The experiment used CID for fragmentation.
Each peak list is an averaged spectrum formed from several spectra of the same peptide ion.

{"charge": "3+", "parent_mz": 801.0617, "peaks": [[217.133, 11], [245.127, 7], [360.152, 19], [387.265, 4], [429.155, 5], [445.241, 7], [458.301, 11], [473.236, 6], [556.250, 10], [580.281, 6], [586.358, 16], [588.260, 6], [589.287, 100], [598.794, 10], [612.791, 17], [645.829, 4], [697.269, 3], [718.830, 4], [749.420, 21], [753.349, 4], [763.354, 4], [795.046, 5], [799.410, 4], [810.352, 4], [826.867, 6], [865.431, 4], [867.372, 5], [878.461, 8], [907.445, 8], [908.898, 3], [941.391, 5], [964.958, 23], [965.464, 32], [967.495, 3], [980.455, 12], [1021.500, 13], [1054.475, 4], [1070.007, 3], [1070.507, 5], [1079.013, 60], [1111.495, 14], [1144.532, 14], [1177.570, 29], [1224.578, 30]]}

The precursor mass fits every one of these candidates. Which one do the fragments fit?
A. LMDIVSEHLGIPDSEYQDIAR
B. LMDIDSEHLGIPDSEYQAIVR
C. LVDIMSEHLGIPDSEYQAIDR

Answer: B, LMDIDSEHLGIPDSEYQAIVR. b and y ions matched in the spectrum: 7 for A, 26 for B and 1 for C.

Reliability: very high, 99%
Ions assigned: 589.287 [y10^2]; 1079.013 [y19^2]; 965.464 [y17^2 13C]; 1224.578 [b11]; 1177.570 [y10]; 964.958 [y17^2]; 749.420 [y6]; 360.152 [b3]; 612.791 [b11^2]; 586.358 [y5]; 1144.532 [y20^2]; 1111.495 [b10]; 1021.500 [y18^2]; 458.301 [y4]; 217.133 [a2]; 556.250 [b10^2]; 878.461 [y7]; 907.445 [y16^2]; 445.241 [a4]; 245.127 [b2]; 580.281 [y10-H2O^2]; 473.236 [b4]; 588.260 [b5]; 826.867 [b15^2]; 1070.507 [y19-NH3^2]; 795.046 [parent-H2O^3]; 941.391 [b8]; 429.155 [int. PDSE]; 387.265 [y3]; 763.354 [y20^3]; 799.410 [y14^2]; 645.829 [y11^2]; 1054.475 [b9]; 718.830 [b13^2]; 1070.007 [y19-H2O^2]